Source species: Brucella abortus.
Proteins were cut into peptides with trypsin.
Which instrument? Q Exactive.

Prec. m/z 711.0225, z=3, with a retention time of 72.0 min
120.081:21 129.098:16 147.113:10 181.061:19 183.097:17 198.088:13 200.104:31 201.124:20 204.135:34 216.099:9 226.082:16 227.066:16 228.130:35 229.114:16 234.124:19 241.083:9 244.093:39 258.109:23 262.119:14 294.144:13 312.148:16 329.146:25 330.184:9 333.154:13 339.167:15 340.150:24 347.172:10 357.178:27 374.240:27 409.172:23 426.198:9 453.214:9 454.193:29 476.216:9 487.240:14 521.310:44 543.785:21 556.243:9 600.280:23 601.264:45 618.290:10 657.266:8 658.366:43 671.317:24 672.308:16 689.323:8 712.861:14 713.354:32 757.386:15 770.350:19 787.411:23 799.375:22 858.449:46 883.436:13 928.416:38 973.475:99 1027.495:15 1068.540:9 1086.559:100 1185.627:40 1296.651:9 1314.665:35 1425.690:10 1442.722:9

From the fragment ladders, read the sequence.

The precursor, m/z 711.0225 with charge state 3+, has neutral mass 2130.046 Da.

y ladder from the C-terminus, baseline water + proton = 19.018:
y1 147.113: +128.095 = K
y2 204.135: +57.022 = G
y4 374.240: +170.105 = tentatively A + V, or G + L/I, order unknown
y5 521.310: +147.070 = F
y6 658.366: +137.056 = H
y7 787.411: +129.045 = E
y8 858.449: +71.038 = A
y9 973.475: +115.026 = D
y10 1086.559: +113.084 = L/I
y11 1185.627: +99.068 = V
y12 1314.665: +129.038 = E
y13 1442.722: +128.057 = Q
Beyond the last y ion, up to the whole peptide (MH+): 688.33 = an open gap

b ladder (N-terminus first), start = proton (1.007):
b2 244.093: +243.086 = tentatively D + Q, or E + N, or G + W, order unknown
b3 357.178: +113.085 = L/I
b5 618.290: +261.112 = tentatively F + N, order unknown
b6 689.323: +71.033 = A

Sequence with mass gaps: [243.086 Da]L[261.112 Da]AQEVLDAEHF[170.105 Da]GK. I and L are not distinguished.

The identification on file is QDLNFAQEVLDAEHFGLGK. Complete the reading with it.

- QD: calculated 243.086, observed 243.086
- NF: calculated 261.111, observed 261.112
- GL: calculated 170.106, observed 170.105
Total: 2130.038 Da calculated, 2130.046 Da from the precursor.

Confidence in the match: confident
Ions assigned: {"y10": 1086.56, "y9": 973.48, "y8": 858.45, "b5-NH3": 601.26, "y5": 521.31, "y6": 658.37, "y11": 1185.63, "b2": 244.09, "b8-H2O": 928.42, "y12": 1314.67, "y2": 204.14, "y13-NH3++": 713.35, "internal-AQ": 200.10, "b4-NH3": 454.19, "b3": 357.18, "y4": 374.24, "internal-AQE": 329.15, "b6-H2O": 671.32, "b3-NH3": 340.15, "b5-H2O": 600.28, "internal-QE": 258.11, "y7": 787.41, "b7-H2O": 799.38, "immonium F": 120.08, "y10++": 543.79, "internal-NF-CO": 234.12, "b2-H2O": 226.08, "b2-NH3": 227.07, "b3-H2O": 339.17, "b9-H2O": 1027.50, "y14++": 757.39, "y13-H2O++": 712.86, "internal-NF": 262.12, "y9++": 487.24, "internal-NFA": 333.15, "y1": 147.11, "b5": 618.29, "internal-FAQ": 347.17, "b4-H2O": 453.21, "internal-FAQE": 476.22, "a2": 216.10, "y10-H2O": 1068.54, "y12-H2O": 1296.65, "y13": 1442.72, "b6": 689.32}